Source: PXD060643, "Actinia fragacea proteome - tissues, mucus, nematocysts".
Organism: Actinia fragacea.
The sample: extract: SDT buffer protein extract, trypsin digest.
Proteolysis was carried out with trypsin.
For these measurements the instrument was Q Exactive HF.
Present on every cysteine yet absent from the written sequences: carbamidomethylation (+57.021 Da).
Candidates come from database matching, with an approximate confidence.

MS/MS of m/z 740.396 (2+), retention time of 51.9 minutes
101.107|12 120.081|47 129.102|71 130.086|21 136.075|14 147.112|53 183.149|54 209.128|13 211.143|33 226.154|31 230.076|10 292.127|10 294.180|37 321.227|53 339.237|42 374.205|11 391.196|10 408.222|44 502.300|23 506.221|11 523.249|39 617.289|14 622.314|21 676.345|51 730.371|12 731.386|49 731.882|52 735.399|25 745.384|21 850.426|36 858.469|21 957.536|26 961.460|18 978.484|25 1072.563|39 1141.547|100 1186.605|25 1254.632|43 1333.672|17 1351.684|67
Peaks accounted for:
  147.112 y1 +K
  294.180 y2 +F
  408.222 y3 +N
  523.249 y4 +D
  622.314 y5 +V
  735.399 y6 +L
  850.426 y7 +D
  978.484 y8 +Q
  1141.547 y9 +Y
  1254.632 y10 +I
  1351.684 y11 +P
  676.345 y11^2+
  226.154 b2 +KP
  339.237 b3 +I
  502.300 b4 +Y
  745.384 b6 +QD
  858.469 b7 +L
  957.536 b8 +V
  1072.563 b9 +D
  1186.605 b10 +N
  1333.672 b11 +F
  129.102 y1-H2O
  130.086 y1-NH3
  391.196 y3-NH3
  506.221 y4-NH3
  961.460 y8-NH3
  209.128 b2-NH3
  321.227 b3-H2O
  101.107 a1
  731.386 p-H2O^2+
  731.882 p-NH3^2+
  183.149 internal PI-CO
  211.143 internal PI
  230.076 internal DN
  292.127 internal YQ
  374.205 internal PIY
  617.289 internal PIYQD
  730.371 internal PIYQDL
  120.081 immonium F
  136.075 immonium Y
Peptide call: KPIYQDLVDNFK, probability 99%
Modifications: none
Chemical formula: C69H106N16O20
Calculated monoisotopic mass: 1478.7769 Da
Intensity explained: 100%
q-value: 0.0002
Stretches of unproven order: none